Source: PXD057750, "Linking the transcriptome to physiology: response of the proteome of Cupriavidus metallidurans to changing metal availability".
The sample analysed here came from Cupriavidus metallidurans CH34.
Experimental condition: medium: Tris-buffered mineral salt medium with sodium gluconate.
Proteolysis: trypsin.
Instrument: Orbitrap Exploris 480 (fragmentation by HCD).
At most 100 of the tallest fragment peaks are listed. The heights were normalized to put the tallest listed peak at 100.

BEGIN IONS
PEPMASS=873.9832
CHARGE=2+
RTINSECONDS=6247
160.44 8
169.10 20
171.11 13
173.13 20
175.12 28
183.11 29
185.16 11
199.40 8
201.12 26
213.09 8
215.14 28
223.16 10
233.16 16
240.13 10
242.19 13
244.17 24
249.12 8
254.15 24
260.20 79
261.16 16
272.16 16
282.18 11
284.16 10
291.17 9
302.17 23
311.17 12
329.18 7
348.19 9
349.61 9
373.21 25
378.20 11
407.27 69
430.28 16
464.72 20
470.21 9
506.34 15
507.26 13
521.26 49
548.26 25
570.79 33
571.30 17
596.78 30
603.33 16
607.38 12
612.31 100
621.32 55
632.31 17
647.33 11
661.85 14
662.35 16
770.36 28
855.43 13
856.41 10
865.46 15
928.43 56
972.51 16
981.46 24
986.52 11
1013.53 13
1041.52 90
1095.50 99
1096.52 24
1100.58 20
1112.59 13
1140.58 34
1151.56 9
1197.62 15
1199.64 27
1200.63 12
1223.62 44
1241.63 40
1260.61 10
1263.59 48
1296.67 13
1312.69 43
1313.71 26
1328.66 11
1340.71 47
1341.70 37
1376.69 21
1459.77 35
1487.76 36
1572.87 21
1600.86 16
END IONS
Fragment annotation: int. GI = 171.11, int. VT-CO = 173.13, int. VT-H2O = 183.11, int. VT = 201.12, y_2-H2O = 242.19, int. TGI-H2O = 254.15, y_2 = 260.20, int. TGI = 272.16, int. TVF = 348.19, y_3 = 407.27, b_8++ = 464.72, y_4 = 506.34, b_9++ = 521.26, b_10++ = 570.79, y_5 = 607.38, b_11-H2O++ = 612.31, b_11++ = 621.32, b_12-H2O++ = 661.85, b_12-NH3++ = 662.35, b_6 = 770.36, p-NH3++ = 865.46, b_8 = 928.43, a_9 = 1013.53, b_9 = 1041.52, a_10 = 1112.59, b_10 = 1140.58, b_11-H2O = 1223.62, b_11 = 1241.63, b_12 = 1340.71, a_13 = 1459.77, b_13 = 1487.76, y_14-H2O = 1572.87, b_14 = 1600.86
Candidate: RPLC[+57.0215]QDTGIVTVFLK
Confidence: almost certain, 99%
Mods: carbamidomethylation on C4
Theoretical neutral mass: 1745.9498 Da
Precursor mass error: +1.2 ppm
Matched intensity: 54%
Cleavages seen: 8 of 14
Taxon: Cupriavidus metallidurans
Neutral mass: 1745.952 Da
Order not shown by the fragments: R1-D6, T7-G8